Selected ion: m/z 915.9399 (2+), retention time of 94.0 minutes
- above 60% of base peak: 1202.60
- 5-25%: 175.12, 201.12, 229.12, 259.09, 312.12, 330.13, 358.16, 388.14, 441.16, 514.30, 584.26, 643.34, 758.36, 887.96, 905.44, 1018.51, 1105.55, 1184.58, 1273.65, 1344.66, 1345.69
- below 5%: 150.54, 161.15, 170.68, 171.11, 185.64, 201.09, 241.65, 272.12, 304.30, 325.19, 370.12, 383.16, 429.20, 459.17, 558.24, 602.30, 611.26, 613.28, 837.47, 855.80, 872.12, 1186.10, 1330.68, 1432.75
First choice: VEEEAAPSIFDEPLER, 99%
Modifications: none | Share of listed intensity explained: 75% | Cleavages seen: 12 of 15 | Protein match: Leiomodin-1 (LMOD1, P29536) | Residues: 309-324 | Neutral mass: 1829.865 Da | Order not shown by the fragments: V1-E2, P13-E15
Peak identities: 175.12 [y1] | 201.09 [int. EA] | 201.12 [a2] | 229.12 [b2] | 259.09 [int. EE] | 272.12 [int. EAA] | 312.12 [int. EEA-H2O] | 330.13 [int. EEA] | 358.16 [b3] | 370.12 [int. EEE-H2O] | 388.14 [int. EEE] | 459.17 [int. EEEA] | 514.30 [y4] | 558.24 [b5] | 611.26 [b6-H2O] | 643.34 [y5] | 758.36 [y6] | 905.44 [y7] | 1018.51 [y8] | 1105.55 [y9] | 1184.58 [y10-H2O] | 1202.60 [y10] | 1273.65 [y11] | 1344.66 [y12]

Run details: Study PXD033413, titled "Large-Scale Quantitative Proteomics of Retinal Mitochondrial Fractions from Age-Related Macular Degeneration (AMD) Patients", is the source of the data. The biological source of the sample is Homo sapiens. Sample conditions: material: retinal pigment epithelium, organelle-enriched fraction; clinical group: early AMD (Minnesota Grading System stage 2). Proteins were digested with trypsin. Measurements were performed with Orbitrap Fusion Lumos as the instrument.